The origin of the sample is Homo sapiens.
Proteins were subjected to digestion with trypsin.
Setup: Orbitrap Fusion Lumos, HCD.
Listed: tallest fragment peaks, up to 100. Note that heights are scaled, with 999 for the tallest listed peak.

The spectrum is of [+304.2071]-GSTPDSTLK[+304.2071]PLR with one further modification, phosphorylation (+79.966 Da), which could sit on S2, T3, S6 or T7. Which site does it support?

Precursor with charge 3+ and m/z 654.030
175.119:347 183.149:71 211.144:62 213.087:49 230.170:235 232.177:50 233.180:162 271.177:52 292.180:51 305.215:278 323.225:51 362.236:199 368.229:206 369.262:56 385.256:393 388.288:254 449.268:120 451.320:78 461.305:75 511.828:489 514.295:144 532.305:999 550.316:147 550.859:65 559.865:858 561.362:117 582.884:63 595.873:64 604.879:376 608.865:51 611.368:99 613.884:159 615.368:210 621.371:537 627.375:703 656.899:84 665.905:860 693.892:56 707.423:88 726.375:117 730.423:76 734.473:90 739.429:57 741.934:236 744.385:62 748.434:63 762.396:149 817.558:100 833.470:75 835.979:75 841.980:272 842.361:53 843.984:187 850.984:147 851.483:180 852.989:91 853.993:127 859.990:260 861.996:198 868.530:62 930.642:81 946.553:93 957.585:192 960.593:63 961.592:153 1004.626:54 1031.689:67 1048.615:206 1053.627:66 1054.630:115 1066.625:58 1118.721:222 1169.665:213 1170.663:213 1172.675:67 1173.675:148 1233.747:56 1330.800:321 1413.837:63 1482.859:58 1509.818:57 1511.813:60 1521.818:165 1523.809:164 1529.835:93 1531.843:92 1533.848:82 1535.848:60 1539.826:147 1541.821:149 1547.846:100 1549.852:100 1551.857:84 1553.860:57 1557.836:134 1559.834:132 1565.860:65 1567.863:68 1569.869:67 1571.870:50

It sits on T3: [+304.2071]-GST[+79.9663]PDSTLK[+304.2071]PLR. b2 at 449.268 and y10 at 1511.813 can be explained by T3 but not by S2. T3, not S6, is consistent with y7(2+) at 559.865, y9(2+) at 665.905 and y9 at 1330.800. y7(2+) at 559.865, y9(2+) at 665.905 and y9 at 1330.800 will fit T3 but will not fit T7.

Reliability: 0.99
Assignments:
y1: 175.119
y2-NH3: 271.177
intact tag: 305.215
b1: 362.236
y3-NH3: 368.229
y3: 385.256
b2: 449.268
b3-H3PO4: 532.305
y7-H2O(2+): 550.859
y7(2+): 559.865
y8-NH3(2+): 608.865
p-H3PO4(3+): 621.371
y9-H2O(2+): 656.899
y9(2+): 665.905
y10-H3PO4(2+): 707.423
STLK[+304.2071] internal: 734.473
b9-H3PO4(2+): 739.429
b5-H3PO4: 744.385
y4: 817.558
b5: 842.361
y5: 930.642
PDSTLK[+304.2071] internal: 946.553
y6: 1031.689
y7: 1118.721
y8: 1233.747
y9: 1330.800
y10-H3PO4: 1413.837
y10: 1511.813